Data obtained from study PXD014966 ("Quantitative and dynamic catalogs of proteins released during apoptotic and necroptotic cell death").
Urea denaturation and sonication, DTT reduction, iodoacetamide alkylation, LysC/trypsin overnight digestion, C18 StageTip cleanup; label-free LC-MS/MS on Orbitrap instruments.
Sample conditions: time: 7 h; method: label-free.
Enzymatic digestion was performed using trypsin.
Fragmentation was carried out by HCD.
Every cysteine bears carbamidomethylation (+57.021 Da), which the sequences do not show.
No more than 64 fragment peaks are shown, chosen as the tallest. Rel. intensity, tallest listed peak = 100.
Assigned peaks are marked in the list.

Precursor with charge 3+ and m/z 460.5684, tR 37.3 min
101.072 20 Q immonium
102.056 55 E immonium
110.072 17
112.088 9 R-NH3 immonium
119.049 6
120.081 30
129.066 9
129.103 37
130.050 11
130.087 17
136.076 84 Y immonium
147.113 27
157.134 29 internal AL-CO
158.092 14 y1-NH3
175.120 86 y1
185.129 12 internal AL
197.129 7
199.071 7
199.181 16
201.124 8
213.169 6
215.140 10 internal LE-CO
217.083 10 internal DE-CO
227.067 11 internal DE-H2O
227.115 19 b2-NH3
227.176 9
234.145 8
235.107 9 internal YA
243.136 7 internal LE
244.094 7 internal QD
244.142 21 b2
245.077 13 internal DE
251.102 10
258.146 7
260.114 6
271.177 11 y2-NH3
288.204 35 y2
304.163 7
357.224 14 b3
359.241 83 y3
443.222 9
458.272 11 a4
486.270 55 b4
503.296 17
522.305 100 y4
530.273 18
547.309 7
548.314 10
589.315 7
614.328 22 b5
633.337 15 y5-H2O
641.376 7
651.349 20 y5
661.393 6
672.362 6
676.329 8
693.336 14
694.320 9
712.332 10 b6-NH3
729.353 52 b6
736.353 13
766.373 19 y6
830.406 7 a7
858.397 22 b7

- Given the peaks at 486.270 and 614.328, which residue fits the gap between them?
  The spacing comes out at 128.058. That corresponds to glutamine (Q), residue mass 128.059.

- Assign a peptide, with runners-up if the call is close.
  SRLEQDEYALR, probability 0.99

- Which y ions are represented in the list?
  y1, y2, y3, y4, y5 and y6.

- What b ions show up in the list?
  b2, b3, b4, b5, b6 and b7.